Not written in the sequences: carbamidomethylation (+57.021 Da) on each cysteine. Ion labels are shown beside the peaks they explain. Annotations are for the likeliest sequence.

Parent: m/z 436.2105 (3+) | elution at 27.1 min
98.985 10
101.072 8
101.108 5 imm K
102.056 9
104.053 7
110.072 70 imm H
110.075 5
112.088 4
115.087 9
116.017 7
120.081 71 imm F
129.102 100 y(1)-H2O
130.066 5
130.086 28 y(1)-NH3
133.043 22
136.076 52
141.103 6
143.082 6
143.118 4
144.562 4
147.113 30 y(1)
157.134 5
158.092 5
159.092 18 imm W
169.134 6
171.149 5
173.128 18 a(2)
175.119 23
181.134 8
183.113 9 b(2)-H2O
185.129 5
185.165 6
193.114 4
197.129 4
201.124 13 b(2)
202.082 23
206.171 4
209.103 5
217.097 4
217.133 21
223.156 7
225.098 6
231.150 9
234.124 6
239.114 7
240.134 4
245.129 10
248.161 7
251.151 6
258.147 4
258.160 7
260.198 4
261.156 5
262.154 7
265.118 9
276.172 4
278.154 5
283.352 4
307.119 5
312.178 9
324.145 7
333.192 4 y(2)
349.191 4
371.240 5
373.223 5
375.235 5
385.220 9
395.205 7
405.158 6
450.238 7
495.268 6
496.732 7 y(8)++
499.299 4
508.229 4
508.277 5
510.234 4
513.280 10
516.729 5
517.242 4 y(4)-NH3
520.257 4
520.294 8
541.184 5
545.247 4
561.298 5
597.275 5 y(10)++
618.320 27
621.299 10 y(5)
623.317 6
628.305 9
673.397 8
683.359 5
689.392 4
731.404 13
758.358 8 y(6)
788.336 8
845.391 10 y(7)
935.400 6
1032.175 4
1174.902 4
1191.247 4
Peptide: LSNFSHSSNWK (prob. 99%)
Theoretical neutral mass: 1305.6102 Da
Precursor error: -0.4 ppm
Matched intensity: 39%
From protein: Eukaryotic elongation factor 2 kinase (eef2k, A0A8C4IMJ7)
Residues: 175-185
Stretches of unproven order: S7-N9

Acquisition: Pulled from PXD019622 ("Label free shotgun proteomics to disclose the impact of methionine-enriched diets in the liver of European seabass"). The sample derives from Dicentrarchus labrax. Sample details: material: liver; time: 85 days of feeding. Proteins were cut into peptides with trypsin. Instrument of acquisition: Q Exactive.